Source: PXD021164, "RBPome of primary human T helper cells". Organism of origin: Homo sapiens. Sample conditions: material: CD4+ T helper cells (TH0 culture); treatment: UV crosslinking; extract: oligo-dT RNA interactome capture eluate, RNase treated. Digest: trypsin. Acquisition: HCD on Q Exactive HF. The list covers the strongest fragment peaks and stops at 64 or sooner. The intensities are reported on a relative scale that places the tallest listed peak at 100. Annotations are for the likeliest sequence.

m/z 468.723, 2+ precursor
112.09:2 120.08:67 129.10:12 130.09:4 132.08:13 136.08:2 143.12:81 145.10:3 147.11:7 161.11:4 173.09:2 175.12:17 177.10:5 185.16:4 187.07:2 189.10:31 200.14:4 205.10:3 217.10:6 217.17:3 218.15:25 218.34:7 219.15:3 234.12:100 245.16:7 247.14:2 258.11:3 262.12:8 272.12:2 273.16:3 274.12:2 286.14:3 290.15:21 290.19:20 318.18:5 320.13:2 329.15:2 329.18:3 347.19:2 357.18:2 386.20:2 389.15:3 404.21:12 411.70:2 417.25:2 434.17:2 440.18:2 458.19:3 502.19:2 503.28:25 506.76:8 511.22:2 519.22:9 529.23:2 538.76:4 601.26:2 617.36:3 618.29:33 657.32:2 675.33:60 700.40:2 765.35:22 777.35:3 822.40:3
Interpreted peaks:
147.11	y1 +K
218.15	y2 +A
347.19	y3 +E
404.21	y4 +G
503.28	y5 +V
675.33	y7 +GD
822.40	y8 +F
411.70	y8++
262.12	b2 +[Carbamidomethyl]-GF
434.17	b4 +GD
129.10	y1-H2O
130.09	y1-NH3
200.14	y2-H2O
329.18	y3-H2O
386.20	y4-H2O
657.32	y7-H2O
234.12	a2
177.10	int FG-CO
187.07	int GE
205.10	int FG
258.11	int GEA
272.12	int GDV
286.14	int VGE
320.13	int FGD
329.15	int GDVG
357.18	int VGEA
120.08	imm F
Peptide candidates: {"[Carbamidomethyl]-GFGDVGEAK": "very likely, 85%", "anything else": "long shot, 15%"}
Mods: carbamidomethylation on the N-terminus; Explained intensity: 52%; Bonds covered: 7 of 8; Protein match: Ubiquitin-associated protein 2-like (UBAP2L, Q14157); Measured neutral mass: 935.431 Da; Stretches of unproven order: G3-D4